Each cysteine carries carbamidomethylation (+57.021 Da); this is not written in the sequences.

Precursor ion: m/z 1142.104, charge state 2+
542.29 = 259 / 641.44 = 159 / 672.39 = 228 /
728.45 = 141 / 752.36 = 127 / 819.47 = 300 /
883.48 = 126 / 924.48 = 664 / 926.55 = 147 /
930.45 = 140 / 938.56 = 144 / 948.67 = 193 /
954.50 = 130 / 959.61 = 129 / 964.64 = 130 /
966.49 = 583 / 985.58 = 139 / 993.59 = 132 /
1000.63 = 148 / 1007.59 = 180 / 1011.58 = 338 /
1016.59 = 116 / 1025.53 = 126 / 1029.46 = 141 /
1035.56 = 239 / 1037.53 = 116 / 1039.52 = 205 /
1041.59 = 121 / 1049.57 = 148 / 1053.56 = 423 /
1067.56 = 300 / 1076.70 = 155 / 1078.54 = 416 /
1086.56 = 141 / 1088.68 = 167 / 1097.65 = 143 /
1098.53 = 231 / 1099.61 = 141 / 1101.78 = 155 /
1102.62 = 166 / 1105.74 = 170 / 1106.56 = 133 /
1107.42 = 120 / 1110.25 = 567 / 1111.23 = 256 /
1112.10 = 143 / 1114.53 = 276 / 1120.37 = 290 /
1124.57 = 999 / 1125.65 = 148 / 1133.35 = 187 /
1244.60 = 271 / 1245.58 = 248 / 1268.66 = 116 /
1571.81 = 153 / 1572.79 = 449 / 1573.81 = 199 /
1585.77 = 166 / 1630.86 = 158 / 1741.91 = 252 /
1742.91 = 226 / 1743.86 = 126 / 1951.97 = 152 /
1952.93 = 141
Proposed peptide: M[+15.9949]INLLQSGAASGLELQVPLPSE (65%)
Neutral mass: 2282.193 Da
Marked peaks:
| m/z | ion |
|---|---|
| 542.29 | y5 |
| 641.44 | y6 |
| 1011.58 | y9 |
| 1124.57 | y10 |
| 1268.66 | y12 |
| 1102.62 | b11 |
| 1741.91 | b17 |
| 1951.97 | b19 |
| 752.36 | y7-NH3 |
| 993.59 | y9-H2O |
| 926.55 | b9-H2O |
| 1133.35 | precursor-H2O++ |
| 1125.65 | y10 13C |
| 1742.91 | b17 13C |
| 1952.93 | b19 13C |

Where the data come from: Sample conditions: run type: standard; material: synthetic tryptic peptide pool. For these measurements the instrument was Orbitrap Fusion ETD and fragmentation was done by CID. Fragment tolerance: 0.5 m/z. The peptides are synthetic standards.